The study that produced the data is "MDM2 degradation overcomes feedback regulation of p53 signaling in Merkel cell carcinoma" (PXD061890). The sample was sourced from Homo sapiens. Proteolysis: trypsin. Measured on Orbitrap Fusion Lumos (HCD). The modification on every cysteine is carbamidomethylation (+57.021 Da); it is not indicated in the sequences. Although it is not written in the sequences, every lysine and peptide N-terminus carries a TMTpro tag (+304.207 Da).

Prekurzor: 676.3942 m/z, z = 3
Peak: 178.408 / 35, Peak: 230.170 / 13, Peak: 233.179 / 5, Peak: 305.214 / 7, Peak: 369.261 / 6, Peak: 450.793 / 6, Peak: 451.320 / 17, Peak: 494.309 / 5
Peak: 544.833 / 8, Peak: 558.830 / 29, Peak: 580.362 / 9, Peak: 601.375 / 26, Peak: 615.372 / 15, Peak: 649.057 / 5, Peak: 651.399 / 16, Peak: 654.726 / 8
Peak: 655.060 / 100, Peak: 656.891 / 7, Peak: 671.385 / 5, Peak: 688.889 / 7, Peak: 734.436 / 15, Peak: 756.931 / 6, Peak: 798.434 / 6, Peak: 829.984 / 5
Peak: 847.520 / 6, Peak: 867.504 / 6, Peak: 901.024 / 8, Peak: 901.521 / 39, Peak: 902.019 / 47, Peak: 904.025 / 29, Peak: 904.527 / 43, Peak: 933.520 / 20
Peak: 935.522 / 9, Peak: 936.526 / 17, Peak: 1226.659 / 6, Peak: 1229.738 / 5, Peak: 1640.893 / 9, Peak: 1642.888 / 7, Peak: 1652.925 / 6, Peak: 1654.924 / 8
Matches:
1. KYSEIM[+15.9949]AEK [99%]
Modifications: oxidation on M6
Chemical formula: C72[13C]21H154N14[15N]6O26S
Monoisotopic mass: 2026.1590 Da
Precursor mass error: +0.8 ppm
Bonds covered: 8 of 8
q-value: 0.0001
Taxon: Homo sapiens
Peak assignments: {"451.320": "y(1)", "580.362": "y(2)", "651.399": "y(3)", "798.434": "y(4)", "369.261": "b(1)^2", "450.793": "b(2)^2", "494.309": "b(3)^2", "558.830": "b(4)^2", "1229.738": "b(5)", "615.372": "b(5)^2", "688.889": "b(6)^2", "734.436": "y(4)-CH4SO", "847.520": "y(5)-CH4SO", "1226.659": "y(8)-CH4SO", "655.060": "p-CH4SO^3", "305.214": "tag ion"}